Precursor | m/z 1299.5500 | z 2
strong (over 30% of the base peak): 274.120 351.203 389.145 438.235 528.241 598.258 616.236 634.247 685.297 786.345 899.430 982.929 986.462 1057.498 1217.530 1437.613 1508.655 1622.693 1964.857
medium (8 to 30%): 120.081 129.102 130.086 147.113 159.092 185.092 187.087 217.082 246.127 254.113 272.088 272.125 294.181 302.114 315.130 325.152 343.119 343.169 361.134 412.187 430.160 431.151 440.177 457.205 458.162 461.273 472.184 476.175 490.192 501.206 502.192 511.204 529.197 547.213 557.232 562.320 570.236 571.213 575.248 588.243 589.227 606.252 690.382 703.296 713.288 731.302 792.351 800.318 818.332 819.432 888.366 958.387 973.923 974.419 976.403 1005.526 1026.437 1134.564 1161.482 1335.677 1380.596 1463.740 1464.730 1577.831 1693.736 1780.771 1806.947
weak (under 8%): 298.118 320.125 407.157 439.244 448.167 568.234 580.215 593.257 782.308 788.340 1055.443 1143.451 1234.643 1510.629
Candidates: {"SWDTGSPSSANAGYC(+57.02)ASLTSC(+57.02)SGFK": "almost certain"}
Calculated mass: 2597.0799 Da; Explained intensity: 72%; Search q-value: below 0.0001; From protein: Lithostathine-1-beta (REG1B, P48304); Position in protein: 123-147; Protein's organism: Homo sapiens; Order not fixed by the main ion series: S1-W2, S20-C21
Peak labels:
147.113 y1
294.181 y2
351.203 y3
438.235 y4
685.297 y6
786.345 y7
899.430 y8
986.462 y9
1057.498 y10
1217.530 y11
1380.596 y12
1437.613 y13
1508.655 y14
1622.693 y15
1693.736 y16
1780.771 y17
1964.857 y19
982.929 y19++
1026.437 y20++
274.120 b2
389.145 b3
490.192 b4
547.213 b5
634.247 b6
731.302 b7
818.332 b8
976.403 b10
1161.482 b12
129.102 y1-H2O
130.086 y1-NH3
973.923 y19-H2O++
974.419 y19-NH3++
472.184 b4-H2O
616.236 b6-H2O
713.288 b7-H2O
800.318 b8-H2O
958.387 b10-H2O
246.127 a2
606.252 a6
185.092 int(SP)
217.082 int(DT)
254.113 int(SPS-H2O)
272.125 int(SPS)
302.114 int(WD)
361.134 int(DTGS)
457.205 int(PSSAN)
528.241 int(PSSANA)
120.081 F immonium
159.092 W immonium

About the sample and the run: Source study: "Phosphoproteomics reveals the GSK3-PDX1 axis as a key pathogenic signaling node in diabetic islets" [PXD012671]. The study's record names Homo sapiens and Mus musculus. Sample details: material: pancreatic islets. Protein digestion was performed with trypsin. The fragmentation method was HCD, and the measurements were made on Q Exactive.